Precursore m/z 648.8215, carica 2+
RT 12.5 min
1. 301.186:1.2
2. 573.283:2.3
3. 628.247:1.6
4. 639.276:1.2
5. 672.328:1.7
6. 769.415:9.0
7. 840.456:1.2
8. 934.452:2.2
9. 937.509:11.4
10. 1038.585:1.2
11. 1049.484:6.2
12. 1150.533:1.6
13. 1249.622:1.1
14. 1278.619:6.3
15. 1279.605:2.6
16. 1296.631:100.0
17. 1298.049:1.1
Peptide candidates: {"RDDSVVVYDTK": "90%"}
Molecular formula: C55H89N15O21
Monoisotopic mass: 1295.6357 Da
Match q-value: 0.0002
Organism: Periconia digitata
Precursor neutral mass: 1295.628 Da
Assigned peaks:
  672.328 b6
  934.452 b8
  1049.484 b9
  1150.533 b10

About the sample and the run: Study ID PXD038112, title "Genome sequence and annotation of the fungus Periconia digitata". Material from Periconia digitata was analysed. Sample details: strain: Y3 (CNCM I-4278); material: mycelium. Cleavage enzyme: trypsin. Spectra were acquired on timsTOF Pro.